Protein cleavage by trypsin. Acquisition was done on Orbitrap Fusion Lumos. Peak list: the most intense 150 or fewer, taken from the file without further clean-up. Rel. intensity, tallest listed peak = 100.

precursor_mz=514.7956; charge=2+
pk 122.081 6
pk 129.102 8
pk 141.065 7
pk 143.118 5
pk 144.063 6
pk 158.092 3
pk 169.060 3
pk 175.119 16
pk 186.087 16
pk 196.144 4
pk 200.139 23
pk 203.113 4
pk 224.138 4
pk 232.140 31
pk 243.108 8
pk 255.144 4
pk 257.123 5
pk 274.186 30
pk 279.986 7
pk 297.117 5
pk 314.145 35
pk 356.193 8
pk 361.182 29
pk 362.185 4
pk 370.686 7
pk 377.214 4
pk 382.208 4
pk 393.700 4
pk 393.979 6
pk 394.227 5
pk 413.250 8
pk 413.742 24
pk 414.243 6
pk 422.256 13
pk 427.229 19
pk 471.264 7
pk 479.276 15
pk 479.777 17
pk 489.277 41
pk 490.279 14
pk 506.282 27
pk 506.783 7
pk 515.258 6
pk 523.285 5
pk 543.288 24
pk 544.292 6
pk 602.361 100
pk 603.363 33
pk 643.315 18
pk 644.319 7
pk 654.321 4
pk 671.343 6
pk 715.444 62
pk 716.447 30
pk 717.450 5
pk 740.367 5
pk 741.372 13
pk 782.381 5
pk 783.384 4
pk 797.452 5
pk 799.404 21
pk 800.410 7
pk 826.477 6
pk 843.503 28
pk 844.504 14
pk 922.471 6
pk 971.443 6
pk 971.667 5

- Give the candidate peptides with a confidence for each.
  ANQLLKEGR
Certainty: confident
Close rivals: -

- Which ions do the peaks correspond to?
  175.119 is y1; 232.140 is y2; 361.182 is y3; 489.277 is y4; 602.361 is y5; 715.444 is y6; 843.503 is y7; 422.256 is y7 2+; 479.276 is y8 2+; 186.087 is b2; 314.145 is b3; 427.229 is b4; 797.452 is b7; 471.264 is y4-H2O; 826.477 is y7-NH3; 413.250 is y7-H2O 2+; 413.742 is y7-NH3 2+; 169.060 is b2-NH3; 297.117 is b3-NH3; 523.285 is b5-NH3; 158.092 is a2; 506.282 is precursor-NH3 2+; 243.108 is int NQ; 356.193 is int NQL; 362.185 is y3 13C; 414.243 is y7-NH3 2+ 13C; 479.777 is y8 2+ 13C; 490.279 is y4 13C; 506.783 is precursor-NH3 2+ 13C; 603.363 is y5 13C; 716.447 is y6 13C; 717.450 is y6 13C2; 844.504 is y7 13C

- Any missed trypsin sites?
  Number missed: 1, directly after K6.